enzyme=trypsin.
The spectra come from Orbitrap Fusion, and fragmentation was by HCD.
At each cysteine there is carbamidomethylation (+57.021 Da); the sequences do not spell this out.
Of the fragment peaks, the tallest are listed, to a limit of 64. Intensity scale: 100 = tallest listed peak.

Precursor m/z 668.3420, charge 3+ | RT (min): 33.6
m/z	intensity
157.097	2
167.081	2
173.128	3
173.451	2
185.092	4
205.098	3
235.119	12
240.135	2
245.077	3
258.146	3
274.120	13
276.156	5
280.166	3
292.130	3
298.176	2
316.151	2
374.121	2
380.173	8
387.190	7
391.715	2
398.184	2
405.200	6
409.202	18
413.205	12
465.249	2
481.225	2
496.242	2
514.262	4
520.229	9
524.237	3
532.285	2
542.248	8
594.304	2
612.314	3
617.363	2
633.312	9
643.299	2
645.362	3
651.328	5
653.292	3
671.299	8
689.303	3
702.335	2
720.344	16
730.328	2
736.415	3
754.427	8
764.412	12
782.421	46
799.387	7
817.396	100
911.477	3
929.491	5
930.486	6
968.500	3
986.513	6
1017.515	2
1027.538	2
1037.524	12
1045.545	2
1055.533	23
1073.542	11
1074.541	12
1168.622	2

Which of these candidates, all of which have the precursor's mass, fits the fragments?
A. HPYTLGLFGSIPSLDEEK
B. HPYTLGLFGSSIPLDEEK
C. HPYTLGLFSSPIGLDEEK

A

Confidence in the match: 99%
Peak assignments: 817.40 is y7, 782.42 is b7, 1055.53 is b10-H2O, 409.20 is y7++, 720.34 is y6, 274.12 is internal FGS-H2O, 1074.54 is y10, 413.21 is internal PSLD, 235.12 is b2, 764.41 is b7-H2O, 1073.54 is b10, 520.23 is y4, 633.31 is y5, 754.43 is a7, 542.25 is internal PSLDE, 380.17 is b3-H2O, 387.19 is y3-H2O, 799.39 is y7-H2O, 930.49 is y8, 986.51 is b9, 405.20 is y3, 651.33 is b6-H2O, 929.49 is b8, 276.16 is y2, 185.09 is internal PS, 258.15 is y2-H2O, 968.50 is b9-H2O, 280.17 is internal SIP-H2O, 645.36 is internal PYTLGL, 292.13 is internal FGS, 205.10 is internal FG, 911.48 is b8-H2O, 612.31 is b5, 245.08 is internal DE, 374.12 is internal DEE, 1017.52 is y9, 594.30 is b5-H2O, 702.34 is y6-H2O, 1045.55 is a10, 391.72 is b7++, 465.25 is b8++, 398.18 is b3, 157.10 is internal PS-CO, 298.18 is internal SIP, 1168.62 is b11-H2O, 316.15 is internal SLD, 167.08 is internal PS-H2O, 481.23 is b4-H2O